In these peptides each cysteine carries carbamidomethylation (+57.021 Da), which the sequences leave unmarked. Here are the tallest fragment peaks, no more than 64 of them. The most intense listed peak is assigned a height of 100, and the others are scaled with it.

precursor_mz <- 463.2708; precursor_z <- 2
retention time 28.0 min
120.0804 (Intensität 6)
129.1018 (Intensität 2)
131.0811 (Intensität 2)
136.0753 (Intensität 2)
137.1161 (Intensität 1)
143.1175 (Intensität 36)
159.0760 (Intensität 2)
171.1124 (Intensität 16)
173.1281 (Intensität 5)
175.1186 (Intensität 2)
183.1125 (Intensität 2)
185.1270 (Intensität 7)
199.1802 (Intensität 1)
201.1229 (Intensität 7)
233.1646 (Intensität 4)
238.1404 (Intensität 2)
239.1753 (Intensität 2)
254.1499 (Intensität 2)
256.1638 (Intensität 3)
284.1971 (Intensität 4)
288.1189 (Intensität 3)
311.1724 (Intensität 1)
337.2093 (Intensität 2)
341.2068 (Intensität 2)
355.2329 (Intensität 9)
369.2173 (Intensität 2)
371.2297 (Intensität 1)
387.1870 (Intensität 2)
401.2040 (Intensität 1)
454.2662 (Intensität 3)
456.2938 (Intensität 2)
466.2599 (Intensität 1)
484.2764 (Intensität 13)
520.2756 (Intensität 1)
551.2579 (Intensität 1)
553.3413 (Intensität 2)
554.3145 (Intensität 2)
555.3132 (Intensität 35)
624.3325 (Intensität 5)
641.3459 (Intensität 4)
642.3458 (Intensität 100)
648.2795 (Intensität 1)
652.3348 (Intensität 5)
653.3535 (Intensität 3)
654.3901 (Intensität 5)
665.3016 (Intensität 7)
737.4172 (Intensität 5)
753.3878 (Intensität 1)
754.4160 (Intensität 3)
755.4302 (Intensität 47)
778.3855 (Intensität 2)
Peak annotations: 642.3458 = y6, 755.4302 = y7, 143.1175 = a2, 555.3132 = y5, 171.1124 = b2, 484.2764 = y4, 355.2329 = y3, 185.1270 = y1, 201.1229 = LS internal, 173.1281 = LS-CO internal, 624.3325 = y6-H2O, 737.4172 = y7-H2O, 284.1971 = b3, 288.1189 = SAE internal, 256.1638 = y2, 454.2662 = parent-H2O²⁺, 369.2173 = y7-H2O²⁺, 387.1870 = SAEV internal, 159.0760 = SA internal, 183.1125 = LS-H2O internal, 131.0811 = SA-CO internal, 371.2297 = b4, 401.2040 = LSAE internal
Proposed peptide: GLLSAEVAR(+10.01)
Certainty: very high, 99%
Modifications: a heavy SILAC label on R9 | Calculated mass: 924.5268 Da | Mass error: +0.3 ppm | Backbone bonds with an ion: 7 of 8 | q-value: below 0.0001 | Taxon: Homo sapiens | Precursor neutral mass: 924.527 Da | Order not shown by the fragments: G1-L2

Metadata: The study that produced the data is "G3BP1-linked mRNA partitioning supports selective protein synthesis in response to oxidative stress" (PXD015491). Organism of origin: Homo sapiens. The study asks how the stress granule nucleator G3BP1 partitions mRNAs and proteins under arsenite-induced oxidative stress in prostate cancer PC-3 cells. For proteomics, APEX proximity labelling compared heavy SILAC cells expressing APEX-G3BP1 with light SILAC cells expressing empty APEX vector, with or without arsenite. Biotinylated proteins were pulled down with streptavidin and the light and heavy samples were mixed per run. Experimental condition: strain: PC-3; material: cells; extract: streptavidin pull-down of APEX-biotinylated proteins; silac mix: light empty-vector APEX control and heavy APEX-G3BP1. The digesting enzyme was trypsin. Instrument and fragmentation method: Orbitrap Fusion Lumos, HCD.